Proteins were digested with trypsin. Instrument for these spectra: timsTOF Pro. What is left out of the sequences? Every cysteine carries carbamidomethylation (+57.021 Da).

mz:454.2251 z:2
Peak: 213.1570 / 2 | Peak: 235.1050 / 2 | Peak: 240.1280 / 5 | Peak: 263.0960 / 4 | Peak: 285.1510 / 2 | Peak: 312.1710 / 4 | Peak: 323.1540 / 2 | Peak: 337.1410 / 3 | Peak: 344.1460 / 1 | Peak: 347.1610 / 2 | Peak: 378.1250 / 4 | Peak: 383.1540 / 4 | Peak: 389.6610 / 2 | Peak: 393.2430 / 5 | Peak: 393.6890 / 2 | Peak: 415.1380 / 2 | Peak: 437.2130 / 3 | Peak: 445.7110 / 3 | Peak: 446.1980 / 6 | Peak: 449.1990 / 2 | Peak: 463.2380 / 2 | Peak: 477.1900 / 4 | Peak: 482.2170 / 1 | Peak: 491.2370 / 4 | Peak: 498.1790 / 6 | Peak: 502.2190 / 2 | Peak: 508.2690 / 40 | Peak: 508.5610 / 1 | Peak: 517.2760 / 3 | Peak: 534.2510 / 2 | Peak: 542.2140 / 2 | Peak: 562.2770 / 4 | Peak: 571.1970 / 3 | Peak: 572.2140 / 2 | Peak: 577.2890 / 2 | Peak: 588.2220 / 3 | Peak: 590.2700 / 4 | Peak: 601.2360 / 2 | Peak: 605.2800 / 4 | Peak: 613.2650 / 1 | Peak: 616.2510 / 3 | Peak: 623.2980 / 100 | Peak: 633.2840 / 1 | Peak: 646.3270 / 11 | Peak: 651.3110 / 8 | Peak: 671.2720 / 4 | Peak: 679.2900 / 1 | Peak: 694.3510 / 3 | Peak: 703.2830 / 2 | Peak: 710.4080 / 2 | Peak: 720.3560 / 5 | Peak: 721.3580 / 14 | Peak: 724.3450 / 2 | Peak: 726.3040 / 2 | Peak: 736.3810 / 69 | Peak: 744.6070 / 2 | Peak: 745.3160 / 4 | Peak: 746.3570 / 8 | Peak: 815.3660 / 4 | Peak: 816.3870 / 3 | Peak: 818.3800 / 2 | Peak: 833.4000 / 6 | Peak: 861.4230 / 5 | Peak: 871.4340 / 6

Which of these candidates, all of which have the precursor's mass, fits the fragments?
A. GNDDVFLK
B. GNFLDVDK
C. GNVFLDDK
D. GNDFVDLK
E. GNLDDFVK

It's E: GNLDDFVK. A count of matched b and y ions gives 1 for A, 2 for B, 2 for C, 1 for D and 5 for E.

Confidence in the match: 95%
Assigned peaks:
  285.15 b3
  378.13 internal-DDF
  383.15 b4-17
  393.24 y3
  445.71 parent-17^2
  477.19 internal-DDFV
  491.24 y4-17
  498.18 b5-17
  508.27 y4
  605.28 y5-18
  623.30 y5
  736.38 y6
  833.40 y7-17